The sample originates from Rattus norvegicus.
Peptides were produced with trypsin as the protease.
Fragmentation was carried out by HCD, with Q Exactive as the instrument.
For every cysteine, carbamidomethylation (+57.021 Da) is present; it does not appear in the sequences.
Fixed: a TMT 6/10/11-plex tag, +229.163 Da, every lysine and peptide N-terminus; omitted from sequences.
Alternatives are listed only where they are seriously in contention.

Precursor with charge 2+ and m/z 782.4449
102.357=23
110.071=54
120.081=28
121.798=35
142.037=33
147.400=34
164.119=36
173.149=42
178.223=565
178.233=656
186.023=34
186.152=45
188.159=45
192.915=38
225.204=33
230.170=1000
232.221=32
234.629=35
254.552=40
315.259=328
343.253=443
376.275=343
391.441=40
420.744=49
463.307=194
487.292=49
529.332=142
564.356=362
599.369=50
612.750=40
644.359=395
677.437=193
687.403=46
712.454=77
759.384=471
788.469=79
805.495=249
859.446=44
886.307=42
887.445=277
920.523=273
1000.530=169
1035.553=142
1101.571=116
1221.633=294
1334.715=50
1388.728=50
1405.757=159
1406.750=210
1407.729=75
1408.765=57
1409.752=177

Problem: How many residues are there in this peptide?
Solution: Residues: 9.

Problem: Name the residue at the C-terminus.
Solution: Lysine, K.

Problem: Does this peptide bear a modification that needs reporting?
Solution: The answer is no.

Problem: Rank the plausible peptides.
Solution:
* LWDDQLTSK	0.99

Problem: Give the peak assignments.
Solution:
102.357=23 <unknown>
110.071=54 <unknown>
120.081=28 <unknown>
121.798=35 <unknown>
142.037=33 <unknown>
147.400=34 <unknown>
164.119=36 <unknown>
173.149=42 <unknown>
178.223=565 <unknown>
178.233=656 <unknown>
186.023=34 <unknown>
186.152=45 <unknown>
188.159=45 <unknown>
192.915=38 <unknown>
225.204=33 <unknown>
230.170=1000 <tag ion>
232.221=32 <unknown>
234.629=35 <unknown>
254.552=40 <unknown>
315.259=328 <a(1)>
343.253=443 <b(1)>
376.275=343 <y(1)>
391.441=40 <unknown>
420.744=49 <unknown>
463.307=194 <y(2)>
487.292=49 <unknown>
529.332=142 <b(2)>
564.356=362 <y(3)>
599.369=50 <unknown>
612.750=40 <unknown>
644.359=395 <b(3)>
677.437=193 <y(4)>
687.403=46 <unknown>
712.454=77 <unknown>
759.384=471 <b(4)>
788.469=79 <y(5)-NH3>
805.495=249 <y(5)>
859.446=44 <a(5)>
886.307=42 <unknown>
887.445=277 <b(5)>
920.523=273 <y(6)>
1000.530=169 <b(6)>
1035.553=142 <y(7)>
1101.571=116 <b(7)>
1221.633=294 <y(8)>
1334.715=50 <unknown>
1388.728=50 <unknown>
1405.757=159 <unknown>
1406.750=210 <unknown>
1407.729=75 <unknown>
1408.765=57 <unknown>
1409.752=177 <unknown>

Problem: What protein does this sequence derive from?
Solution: Geminin (Predicted), isoform CRA_a (Gmnn, A6KLF9), residues 53 to 61.